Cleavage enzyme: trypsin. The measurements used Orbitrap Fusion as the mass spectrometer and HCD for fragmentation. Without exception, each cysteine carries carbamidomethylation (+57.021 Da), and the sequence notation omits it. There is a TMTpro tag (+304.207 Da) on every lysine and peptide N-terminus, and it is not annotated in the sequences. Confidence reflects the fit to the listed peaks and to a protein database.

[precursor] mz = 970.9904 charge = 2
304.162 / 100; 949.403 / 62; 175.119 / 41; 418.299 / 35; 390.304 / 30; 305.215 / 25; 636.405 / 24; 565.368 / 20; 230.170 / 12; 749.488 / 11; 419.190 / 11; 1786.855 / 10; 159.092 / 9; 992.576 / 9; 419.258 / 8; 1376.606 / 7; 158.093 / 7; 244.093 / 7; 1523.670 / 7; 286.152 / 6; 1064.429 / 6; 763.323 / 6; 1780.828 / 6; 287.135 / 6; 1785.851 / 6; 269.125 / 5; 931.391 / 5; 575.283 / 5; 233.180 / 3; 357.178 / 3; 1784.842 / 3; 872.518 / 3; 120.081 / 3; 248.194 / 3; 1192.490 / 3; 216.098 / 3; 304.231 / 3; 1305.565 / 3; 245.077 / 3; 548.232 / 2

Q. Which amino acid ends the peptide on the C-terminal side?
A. Residue: arginine (R).

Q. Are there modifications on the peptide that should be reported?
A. No, there is none to report.

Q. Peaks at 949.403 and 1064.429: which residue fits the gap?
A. gap=115.026; residue=aspartate (D); residue mass=115.027

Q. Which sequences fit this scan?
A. IFALQDWSQEDER
Estimated confidence: 0.99
Next best: nothing close

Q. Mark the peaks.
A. 175.119 y(1)+, 304.162 y(2)+, 419.190 y(3)+, 548.232 y(4)+, 763.323 y(6)+, 949.403 y(7)+, 1064.429 y(8)+, 1192.490 y(9)+, 1305.565 y(10)+, 1376.606 y(11)+, 1523.670 y(12)+, 418.299 b(1)+, 565.368 b(2)+, 636.405 b(3)+, 749.488 b(4)+, 992.576 b(6)+, 158.093 y(1)-NH3+, 286.152 y(2)-H2O+, 287.135 y(2)-NH3+, 931.391 y(7)-H2O+, 390.304 a(1)+, 216.098 int. SQ, 244.093 int. QD, 245.077 int. ED, 357.178 int. LQD, 120.081 immonium F, 159.092 immonium W, 305.215 intact tag